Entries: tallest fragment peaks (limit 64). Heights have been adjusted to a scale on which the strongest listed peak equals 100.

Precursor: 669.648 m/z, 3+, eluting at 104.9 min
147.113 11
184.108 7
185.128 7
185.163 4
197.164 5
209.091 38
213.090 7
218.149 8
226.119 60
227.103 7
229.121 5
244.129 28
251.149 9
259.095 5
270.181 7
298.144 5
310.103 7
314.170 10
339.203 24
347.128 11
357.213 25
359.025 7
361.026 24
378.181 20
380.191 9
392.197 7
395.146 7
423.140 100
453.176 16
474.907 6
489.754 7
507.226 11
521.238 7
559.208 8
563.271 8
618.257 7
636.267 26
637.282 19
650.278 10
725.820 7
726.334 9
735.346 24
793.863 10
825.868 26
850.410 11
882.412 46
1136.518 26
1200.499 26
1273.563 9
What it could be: {"DKLAELHGNM(ox)FVEEC(cam)AK": "99%"}
Modifications: oxidation on M10 and carbamidomethylation on C15; Calculated mass: 2005.9237 Da; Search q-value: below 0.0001; Source protein: NAD-dependent protein deacylase sirtuin-6 (SIRT6, Q8N6T7); Neutral mass: 2005.922 Da; Stretches of unproven order: D1-K2, A4-E5, L6-H7, G8-N9, F11-V12
Annotated peaks:
y1: 147.113
y2: 218.149
y3: 378.181
y4: 507.226
y5: 636.267
y7: 882.412
y10: 1200.499
y12++: 725.820
y14++: 825.868
b2: 244.129
b3: 357.213
b9++: 489.754
b10++: 563.271
y5-H2O: 618.257
y11-CH4SO: 1273.563
y14-CH4SO++: 793.863
b2-H2O: 226.119
b2-NH3: 227.103
b3-H2O: 339.203
internal-LA: 185.128
internal-LH: 251.149
internal-EE: 259.095
internal-LAE: 314.170
internal-ELH: 380.191

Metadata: Source organism: Homo sapiens. Sample conditions: strain: HEK293T; material: cells; treatment: paclitaxel (mitotic arrest); time: mitosis; medium: DMEM with 10% fetal bovine serum; extract: anti-FLAG immunoprecipitation, in-gel digest. The proteins underwent trypsin digestion. The instrument was Q Exactive HF, and the fragmentation method was HCD.